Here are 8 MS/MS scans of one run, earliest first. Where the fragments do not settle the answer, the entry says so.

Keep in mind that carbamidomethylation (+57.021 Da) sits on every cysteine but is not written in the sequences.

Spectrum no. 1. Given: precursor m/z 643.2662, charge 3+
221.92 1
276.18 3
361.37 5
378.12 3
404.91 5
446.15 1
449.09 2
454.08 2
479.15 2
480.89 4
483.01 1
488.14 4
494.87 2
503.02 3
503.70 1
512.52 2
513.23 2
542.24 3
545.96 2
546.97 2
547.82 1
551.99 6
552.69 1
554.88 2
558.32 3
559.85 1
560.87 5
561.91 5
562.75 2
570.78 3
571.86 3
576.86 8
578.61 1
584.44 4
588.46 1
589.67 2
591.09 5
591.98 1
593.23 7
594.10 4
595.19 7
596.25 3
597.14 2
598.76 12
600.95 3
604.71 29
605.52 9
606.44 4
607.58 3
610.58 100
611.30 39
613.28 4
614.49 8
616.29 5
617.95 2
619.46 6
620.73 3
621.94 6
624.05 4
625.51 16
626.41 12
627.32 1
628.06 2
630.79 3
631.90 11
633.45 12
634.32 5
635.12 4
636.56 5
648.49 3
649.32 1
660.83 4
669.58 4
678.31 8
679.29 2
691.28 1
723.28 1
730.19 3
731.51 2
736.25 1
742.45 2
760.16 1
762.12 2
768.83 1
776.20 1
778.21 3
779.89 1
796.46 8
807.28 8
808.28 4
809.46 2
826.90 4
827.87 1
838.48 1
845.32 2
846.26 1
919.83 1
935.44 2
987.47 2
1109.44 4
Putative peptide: THS(ph)REQSSQESGEETR - leaning, 70%; alternatively THSREQSS(ph)QESGEETR - doubtful, 20%; alternatively THSREQS(ph)SQESGEETR - doubtful, 5%
Same sequence; the site is what is uncertain.
What each peak is (best match): 561.91 b4, 562.75 b4 isotope, 576.86 b10-H3PO4 2+, 591.09 y5, 591.98 y5 isotope, 593.23 b5-H3PO4, 594.10 b5-H3PO4 isotope, 610.58 parent-H3PO4 3+, 625.51 b10 2+, 796.46 y14-H3PO4 2+, 807.28 y7, 845.32 y14 2+, 1109.44 y10

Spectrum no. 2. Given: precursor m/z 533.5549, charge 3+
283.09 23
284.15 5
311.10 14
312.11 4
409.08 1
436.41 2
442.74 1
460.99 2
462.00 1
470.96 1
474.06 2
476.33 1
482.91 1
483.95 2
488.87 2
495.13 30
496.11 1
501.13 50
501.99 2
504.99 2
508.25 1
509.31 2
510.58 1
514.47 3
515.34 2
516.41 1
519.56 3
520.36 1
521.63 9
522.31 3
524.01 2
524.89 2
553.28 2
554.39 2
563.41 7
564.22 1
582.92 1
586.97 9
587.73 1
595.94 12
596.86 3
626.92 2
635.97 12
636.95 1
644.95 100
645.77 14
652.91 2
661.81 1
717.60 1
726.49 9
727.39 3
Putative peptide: FYYSS(ph)GSSSPTHAK - doubtful, 30%; alternatively FYYSSGSSS(ph)PTHAK - doubtful, 30%; alternatively FYYSSGS(ph)SSPTHAK - doubtful, 20%; alternatively FYYS(ph)SGSSSPTHAK - doubtful, 10%
Same sequence; the site is what is uncertain.
What each peak is (best match): 283.09 a2, 311.10 b2, 501.13 parent-H3PO4 3+, 595.94 y12-H3PO4 2+, 635.97 y12-H2O 2+, 644.95 y12 2+, 726.49 y13 2+

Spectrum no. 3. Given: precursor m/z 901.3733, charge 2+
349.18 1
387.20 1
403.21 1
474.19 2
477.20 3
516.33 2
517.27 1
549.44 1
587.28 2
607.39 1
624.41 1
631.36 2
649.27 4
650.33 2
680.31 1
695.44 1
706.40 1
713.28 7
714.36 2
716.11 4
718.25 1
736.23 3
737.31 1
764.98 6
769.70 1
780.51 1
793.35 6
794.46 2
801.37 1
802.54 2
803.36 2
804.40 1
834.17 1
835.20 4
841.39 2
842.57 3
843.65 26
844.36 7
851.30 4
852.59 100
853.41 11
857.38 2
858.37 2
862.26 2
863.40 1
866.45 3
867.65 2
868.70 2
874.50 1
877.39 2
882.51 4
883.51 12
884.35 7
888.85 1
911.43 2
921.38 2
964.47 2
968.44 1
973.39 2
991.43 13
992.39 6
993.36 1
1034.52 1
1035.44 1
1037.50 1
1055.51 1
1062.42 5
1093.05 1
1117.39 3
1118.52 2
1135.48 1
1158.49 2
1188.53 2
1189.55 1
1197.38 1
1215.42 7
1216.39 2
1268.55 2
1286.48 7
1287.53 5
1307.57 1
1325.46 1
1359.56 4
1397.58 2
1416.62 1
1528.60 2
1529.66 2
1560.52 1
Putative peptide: ICLEAGS(ph)PTGSGDQSSR - confident, 99%
Precursor mass error: -1.6 ppm
Backbone bonds with an ion: 8 of 16
What each peak is: 477.20 y4, 516.33 b4, 587.28 b5, 649.27 y6, 650.33 y6 isotope, 713.28 b7-H3PO4, 714.36 b7-H3PO4 isotope, 736.23 y7, 737.31 y7 isotope, 764.98 y15 2+, 852.59 parent-H3PO4 2+, 877.39 y9-NH3, 911.43 b9-H3PO4, 968.44 b10-H3PO4, 973.39 y10-H2O, 991.43 y10, 1055.51 b11-H3PO4, 1117.39 y12-H3PO4, 1118.52 y12-H3PO4 isotope, 1158.49 y11, 1188.53 y13-H3PO4, 1189.55 y13-H3PO4 isotope, 1215.42 y12, 1216.39 y12 isotope, 1286.48 y13, 1287.53 y13 isotope, 1528.60 y15, 1529.66 b16-H3PO4

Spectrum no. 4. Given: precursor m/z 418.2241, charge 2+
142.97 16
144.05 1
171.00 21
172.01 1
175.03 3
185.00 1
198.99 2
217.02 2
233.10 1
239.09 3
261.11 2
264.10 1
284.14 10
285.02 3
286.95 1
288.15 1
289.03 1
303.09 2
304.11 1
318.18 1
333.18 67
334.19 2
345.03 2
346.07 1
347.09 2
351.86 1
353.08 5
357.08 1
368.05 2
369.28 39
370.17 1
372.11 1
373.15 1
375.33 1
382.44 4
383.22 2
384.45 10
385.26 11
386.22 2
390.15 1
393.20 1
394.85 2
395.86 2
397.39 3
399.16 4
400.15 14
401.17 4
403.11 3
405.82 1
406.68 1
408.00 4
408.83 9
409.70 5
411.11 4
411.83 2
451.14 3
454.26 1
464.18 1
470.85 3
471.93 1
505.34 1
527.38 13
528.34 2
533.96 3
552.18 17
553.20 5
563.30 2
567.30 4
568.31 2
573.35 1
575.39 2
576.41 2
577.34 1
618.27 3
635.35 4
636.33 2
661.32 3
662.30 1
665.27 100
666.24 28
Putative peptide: AVLS(ph)PIR - confident, 99%
Precursor mass error: -3.4 ppm
Backbone bonds with an ion: 4 of 6
What each peak is: 142.97 a2, 171.00 b2, 175.03 y1, 284.14 b3, 333.18 y5 2+, 353.08 b4-H3PO4, 369.28 parent-H3PO4 2+, 385.26 y3, 386.22 y3 isotope, 451.14 b4, 454.26 y4-H3PO4, 552.18 y4, 553.20 y4 isotope, 563.30 b6-H3PO4, 567.30 y5-H3PO4, 661.32 b6, 662.30 b6 isotope, 665.27 y5, 666.24 y5 isotope

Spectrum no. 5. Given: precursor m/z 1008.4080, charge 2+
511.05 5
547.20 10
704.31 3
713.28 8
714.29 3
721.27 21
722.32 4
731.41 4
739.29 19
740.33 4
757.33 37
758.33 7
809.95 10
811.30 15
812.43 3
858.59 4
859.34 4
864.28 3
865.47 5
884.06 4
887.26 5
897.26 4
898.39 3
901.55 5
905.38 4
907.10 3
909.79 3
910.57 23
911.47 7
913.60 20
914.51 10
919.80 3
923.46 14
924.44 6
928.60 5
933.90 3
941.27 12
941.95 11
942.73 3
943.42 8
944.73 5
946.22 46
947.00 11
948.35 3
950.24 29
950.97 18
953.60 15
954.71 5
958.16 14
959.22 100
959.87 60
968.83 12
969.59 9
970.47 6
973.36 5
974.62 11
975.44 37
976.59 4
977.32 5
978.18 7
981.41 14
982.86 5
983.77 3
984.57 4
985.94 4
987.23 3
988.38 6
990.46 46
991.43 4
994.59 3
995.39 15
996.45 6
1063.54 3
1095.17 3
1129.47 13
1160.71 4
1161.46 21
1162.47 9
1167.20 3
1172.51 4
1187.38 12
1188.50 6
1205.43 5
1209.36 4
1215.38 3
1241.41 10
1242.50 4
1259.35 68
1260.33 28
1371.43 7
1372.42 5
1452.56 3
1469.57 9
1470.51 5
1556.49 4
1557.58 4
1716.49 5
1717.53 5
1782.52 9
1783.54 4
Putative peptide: MGPSSSPIPS(ph)PSPS(ph)PTDSK - tentative, 50%; alternatively MGPSSSPIPSPS(ph)PS(ph)PTDSK - doubtful, 15%; alternatively MGPSSSPIPS(ph)PSPSPTDS(ph)K - doubtful, 15%; alternatively MGPSSSPIPS(ph)PSPSPT(ph)DSK - doubtful, 10%
Same sequence; the site is what is uncertain.
What each peak is (best match): 547.20 b6 or y5, 713.28 y7-H3PO4, 739.29 b8-H2O, 740.33 b8-H2O isotope, 757.33 b8, 758.33 b8 isotope, 811.30 y7, 812.43 y7 isotope, 897.26 y9-H3PO4, 923.46 b10-H3PO4, 924.44 b10-H3PO4 isotope, 959.22 parent-H3PO4 2+, 977.32 y9-H2O, 995.39 y9, 996.45 y9 isotope, 1161.46 y11-H3PO4, 1187.38 b12-H2O, 1188.50 b12-H2O isotope, 1205.43 b12, 1241.41 y11-H2O, 1259.35 y11, 1260.33 y11 isotope, 1469.57 y13 or b14, 1556.49 y14, 1557.58 y14 isotope, 1782.52 b17, 1783.54 b17 isotope

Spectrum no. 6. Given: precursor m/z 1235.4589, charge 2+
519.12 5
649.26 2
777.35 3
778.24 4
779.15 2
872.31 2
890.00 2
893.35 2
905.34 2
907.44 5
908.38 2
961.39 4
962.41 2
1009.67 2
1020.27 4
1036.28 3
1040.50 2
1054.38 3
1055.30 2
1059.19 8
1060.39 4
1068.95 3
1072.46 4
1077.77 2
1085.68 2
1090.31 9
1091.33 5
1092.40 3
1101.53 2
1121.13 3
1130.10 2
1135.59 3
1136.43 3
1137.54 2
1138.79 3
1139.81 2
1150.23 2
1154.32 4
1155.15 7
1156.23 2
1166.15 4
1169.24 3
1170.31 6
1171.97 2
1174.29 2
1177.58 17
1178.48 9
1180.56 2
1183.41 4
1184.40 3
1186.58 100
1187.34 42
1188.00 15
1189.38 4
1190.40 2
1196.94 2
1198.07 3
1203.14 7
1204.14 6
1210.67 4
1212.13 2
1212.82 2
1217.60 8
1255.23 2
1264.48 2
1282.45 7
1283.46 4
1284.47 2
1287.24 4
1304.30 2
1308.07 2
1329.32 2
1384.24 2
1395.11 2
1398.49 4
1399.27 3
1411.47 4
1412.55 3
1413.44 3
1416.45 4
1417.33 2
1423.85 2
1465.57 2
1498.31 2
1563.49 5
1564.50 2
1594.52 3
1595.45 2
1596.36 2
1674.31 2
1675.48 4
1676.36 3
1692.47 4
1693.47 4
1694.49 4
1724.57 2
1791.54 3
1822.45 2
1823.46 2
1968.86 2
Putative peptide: FGESEEVEM(ox)EVES(ph)DEEDQEK - fairly confident, 90%
Precursor mass error: +3.8 ppm
Backbone bonds with an ion: 10 of 19
What each peak is: 519.12 y4, 777.35 y6, 778.24 b7, 779.15 b7 isotope, 907.44 b8, 908.38 b8 isotope, 961.39 y8-H3PO4, 962.41 y8-H3PO4 isotope, 1036.28 b9-H2O, 1054.38 b9, 1059.19 y8, 1068.95 y17 2+, 1090.31 y9-H3PO4, 1091.33 y9-H3PO4 isotope, 1170.31 y9-H2O, 1183.41 b10, 1184.40 b10 isotope, 1186.58 parent-H3PO4 2+, 1189.38 y10-H3PO4, 1190.40 y10-H3PO4 isotope, 1264.48 b11-H2O, 1282.45 b11, 1283.46 b11 isotope, 1398.49 y11-H2O, 1411.47 b12, 1412.55 b12 isotope, 1416.45 y11, 1417.33 y11 isotope, 1465.57 y12-H3PO4, 1563.49 y12, 1564.50 y12 isotope, 1594.52 y13-H3PO4, 1692.47 y13, 1724.57 b15-H3PO4, 1791.54 y14

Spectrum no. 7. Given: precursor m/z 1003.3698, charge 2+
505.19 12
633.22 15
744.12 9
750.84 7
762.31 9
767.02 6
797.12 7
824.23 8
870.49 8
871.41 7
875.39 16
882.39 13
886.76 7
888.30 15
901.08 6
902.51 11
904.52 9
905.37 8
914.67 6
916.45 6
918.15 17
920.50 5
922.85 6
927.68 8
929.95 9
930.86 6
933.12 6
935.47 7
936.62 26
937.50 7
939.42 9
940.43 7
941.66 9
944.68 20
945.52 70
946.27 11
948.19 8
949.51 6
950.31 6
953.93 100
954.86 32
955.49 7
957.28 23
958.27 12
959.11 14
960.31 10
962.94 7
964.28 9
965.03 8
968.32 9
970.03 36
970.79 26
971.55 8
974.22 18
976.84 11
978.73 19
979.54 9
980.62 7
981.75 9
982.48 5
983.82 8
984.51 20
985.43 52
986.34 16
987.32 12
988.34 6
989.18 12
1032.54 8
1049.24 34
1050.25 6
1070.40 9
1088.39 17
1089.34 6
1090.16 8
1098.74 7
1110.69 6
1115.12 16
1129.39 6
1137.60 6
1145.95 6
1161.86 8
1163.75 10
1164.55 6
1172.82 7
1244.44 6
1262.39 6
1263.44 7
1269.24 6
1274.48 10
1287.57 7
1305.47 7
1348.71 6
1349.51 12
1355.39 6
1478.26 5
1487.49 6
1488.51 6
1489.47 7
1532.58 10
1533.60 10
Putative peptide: DDGDNPETIMSSGNVNS(ph)SS - tentative, 45%; alternatively DDGDNPETIMSSGNVNSS(ph)S - doubtful, 25%; alternatively DDGDNPETIMSSGNVNSSS(ph) - doubtful, 10%; alternatively DDGDNPETIMS(ph)SGNVNSSS - doubtful, 5%
Same sequence; the site is what is uncertain.
What each peak is (best match): 744.12 y7, 918.15 y9, 939.42 b9-H2O, 940.43 b9-H2O isotope, 953.93 parent-H3PO4 2+, 957.28 b9, 958.27 b9 isotope, 1049.24 y10, 1050.25 y10 isotope, 1070.40 b10-H2O, 1088.39 b10, 1089.34 b10 isotope, 1244.44 b12-H2O, 1262.39 b12, 1263.44 y12, 1489.47 y14, 1532.58 b15, 1533.60 b15 isotope

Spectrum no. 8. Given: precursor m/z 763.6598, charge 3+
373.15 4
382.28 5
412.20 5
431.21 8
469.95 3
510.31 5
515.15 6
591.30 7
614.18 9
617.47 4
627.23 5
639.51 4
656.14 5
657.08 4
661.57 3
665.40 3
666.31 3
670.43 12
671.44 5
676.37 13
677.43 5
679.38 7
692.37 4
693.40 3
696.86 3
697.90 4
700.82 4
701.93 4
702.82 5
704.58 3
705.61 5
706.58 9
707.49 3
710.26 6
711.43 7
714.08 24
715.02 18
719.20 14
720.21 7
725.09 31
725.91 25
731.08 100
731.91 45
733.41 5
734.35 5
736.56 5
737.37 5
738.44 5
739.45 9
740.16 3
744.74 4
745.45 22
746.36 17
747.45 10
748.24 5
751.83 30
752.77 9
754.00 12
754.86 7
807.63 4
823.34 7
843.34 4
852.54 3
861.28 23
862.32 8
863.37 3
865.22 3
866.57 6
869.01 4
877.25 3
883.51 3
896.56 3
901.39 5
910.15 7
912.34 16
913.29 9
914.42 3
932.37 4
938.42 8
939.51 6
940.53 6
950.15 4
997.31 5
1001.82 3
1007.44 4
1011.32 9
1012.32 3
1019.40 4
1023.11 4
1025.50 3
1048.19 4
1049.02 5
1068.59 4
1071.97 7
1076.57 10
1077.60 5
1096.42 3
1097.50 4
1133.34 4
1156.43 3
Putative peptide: HGTDLWIDSMNSAPSHS(ph)PEK - leaning, 75%; alternatively HGTDLWIDSMNSAPS(ph)HSPEK - doubtful, 25%
Same sequence; the site is what is uncertain.
What each peak is (best match): 373.15 y3, 431.21 y7 2+, 670.43 b12-H2O 2+, 676.37 y12 2+, 710.26 b6, 731.08 parent-H3PO4 3+, 823.34 b7, 861.28 y7, 862.32 y7 isotope, 932.37 y8, 938.42 b8, 939.51 b8 isotope, 1019.40 y9, 1023.11 b19-H3PO4 2+, 1025.50 b9, 1076.57 y19 2+, 1156.43 b10

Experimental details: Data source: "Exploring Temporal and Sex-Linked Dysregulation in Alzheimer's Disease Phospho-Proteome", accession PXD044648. Source organism: Mus musculus. Recorded for this sample: material: hippocampus; time: 9 months of age; extract: TiO2-enriched phosphopeptides. Cleaved with trypsin. Fragmentation by CID; spectra measured on LTQ Orbitrap Elite. Low-resolution MS/MS; allow 0.5 m/z on fragment masses.